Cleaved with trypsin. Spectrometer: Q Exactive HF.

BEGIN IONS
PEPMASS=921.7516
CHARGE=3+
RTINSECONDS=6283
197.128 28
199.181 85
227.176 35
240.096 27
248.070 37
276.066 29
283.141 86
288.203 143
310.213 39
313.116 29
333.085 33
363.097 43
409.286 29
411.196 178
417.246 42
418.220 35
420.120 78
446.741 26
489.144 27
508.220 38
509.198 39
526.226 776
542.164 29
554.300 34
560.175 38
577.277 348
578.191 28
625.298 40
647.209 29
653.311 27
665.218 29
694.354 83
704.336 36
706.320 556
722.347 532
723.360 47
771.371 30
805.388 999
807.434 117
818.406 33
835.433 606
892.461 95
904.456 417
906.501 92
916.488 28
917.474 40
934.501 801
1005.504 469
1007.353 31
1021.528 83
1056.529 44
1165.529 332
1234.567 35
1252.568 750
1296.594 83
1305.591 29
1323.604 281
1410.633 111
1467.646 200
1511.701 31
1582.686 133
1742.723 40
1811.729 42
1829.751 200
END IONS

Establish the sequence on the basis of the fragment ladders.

In neutral form, the 3+ precursor at m/z 921.7516 has a mass of 2762.233 Da.

y-ion series, C-terminus onward, starting at 19.018 (water plus a proton):
y2 288.203: +269.185 = a gap that fits L/I + R (order open)
y3 417.246: +129.043 = E
y4 577.277: +160.031 = C(+57.02)
y5 706.320: +129.043 = E
y6 805.388: +99.068 = V
y7 904.456: +99.068 = V
y8 1005.504: +101.048 = T
y9 1165.529: +160.025 = C(+57.02)
y10 1252.568: +87.039 = S
y11 1323.604: +71.036 = A
y12 1410.633: +87.029 = S
y13 1467.646: +57.013 = G
y14 1582.686: +115.040 = D
y15 1742.723: +160.037 = C(+57.02)
y16 1829.751: +87.028 = S
From the last y ion to the whole peptide (MH+): 933.49 = residues not identified by this step

Take a proton (1.007) as the start and read the b series from the N-terminus:
b? 283.141: +282.134 = residues not identified by this step
b? 411.196: +128.055 = Q
b? 526.226: +115.030 = D
b? 722.347: +196.121 = a gap that fits P + V (order open)
b? 835.433: +113.086 = L/I
b? 934.501: +99.068 = V
b? 1021.528: +87.027 = S
b? 1296.594: +275.066 = a gap that fits C(+57.02) + D (order open)

That gives [282.134]QD[196.121]LVSC(cam)DGSASC(cam)TVVEC(cam)E[269.185]; these steps do not settle the rest. I and L are not distinguished.

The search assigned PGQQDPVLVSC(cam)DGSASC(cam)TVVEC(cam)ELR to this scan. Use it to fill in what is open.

282.134 = PGQ (calculated 282.133)
196.121 = PV (calculated 196.121)
269.185 = LR (calculated 269.185)
Calculated mass 2762.231 Da; observed 2762.233 Da.

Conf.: very strong
Ions assigned: 197.13 [int PV] | 248.07 [int SC(cam)] | 276.07 [int C(cam)D] | 283.14 [b3] | 288.20 [y2] | 310.21 [int PVL] | 333.09 [int C(cam)DG] | 363.10 [int SC(cam)D] | 411.20 [b4] | 417.25 [y3] | 420.12 [int SC(cam)DG] | 508.22 [b5-H2O] | 509.20 [b5-NH3] | 526.23 [b5] | 577.28 [y4] | 694.35 [a7] | 704.34 [b7-H2O] | 706.32 [y5] | 722.35 [b7] | 805.39 [y6] | 807.43 [a8] | 818.41 [b8-NH3] | 835.43 [b8] | 904.46 [y7] | 906.50 [a9] | 916.49 [b9-H2O] | 917.47 [b9-NH3] | 934.50 [b9] | 1005.50 [y8] | 1021.53 [b10] | 1165.53 [y9] | 1234.57 [y10-H2O] | 1252.57 [y10] | 1296.59 [b12] | 1305.59 [y11-H2O] | 1323.60 [y11] | 1410.63 [y12] | 1467.65 [y13] | 1582.69 [y14] | 1742.72 [y15] | 1811.73 [y16-H2O] | 1829.75 [y16]